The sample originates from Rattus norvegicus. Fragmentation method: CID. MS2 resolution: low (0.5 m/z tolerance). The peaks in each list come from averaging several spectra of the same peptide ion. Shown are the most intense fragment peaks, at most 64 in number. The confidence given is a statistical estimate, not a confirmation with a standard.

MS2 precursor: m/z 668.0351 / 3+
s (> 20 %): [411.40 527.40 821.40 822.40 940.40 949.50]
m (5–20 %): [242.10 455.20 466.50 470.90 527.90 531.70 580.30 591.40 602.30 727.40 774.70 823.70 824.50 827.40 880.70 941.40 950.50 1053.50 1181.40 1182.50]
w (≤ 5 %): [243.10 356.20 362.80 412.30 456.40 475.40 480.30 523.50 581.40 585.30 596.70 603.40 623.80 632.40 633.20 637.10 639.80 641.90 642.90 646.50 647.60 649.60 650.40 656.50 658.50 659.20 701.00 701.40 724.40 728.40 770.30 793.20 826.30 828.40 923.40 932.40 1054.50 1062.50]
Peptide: NQIVFPAGILQPPFFSAR
Confidence: near certain
Close rivals: nothing close
Modified residues: none
Elemental formula: C96H144N24O23
Calculated monoisotopic mass: 2001.0836 Da
Matched intensity: 73%
Backbone bonds with an ion: 11 of 17
Taxon: Rattus norvegicus
Residues the ladder does not order: N1-Q2, P6-A7, P13-F14, F15-R18
What each peak is:
m/z 356.20: b3
m/z 411.40: y7^2+
m/z 455.20: b4
m/z 456.40: b4 isotope
m/z 470.90: b9^2+
m/z 480.30: y4
m/z 527.40: b10^2+
m/z 531.70: y9^2+
m/z 585.30: b5-17
m/z 591.40: b11^2+
m/z 602.30: b5
m/z 603.40: b5 isotope
m/z 639.80: b12^2+
m/z 701.00: y13^2+
m/z 724.40: y6
m/z 770.30: b7
m/z 821.40: y7
m/z 822.40: y7 isotope
m/z 823.70: y15^2+
m/z 827.40: b8
m/z 828.40: b8 isotope
m/z 880.70: y16^2+
m/z 932.40: y8-17
m/z 940.40: b9
m/z 941.40: b9 isotope
m/z 949.50: y8
m/z 950.50: y8 isotope
m/z 1053.50: b10
m/z 1054.50: b10 isotope
m/z 1062.50: y9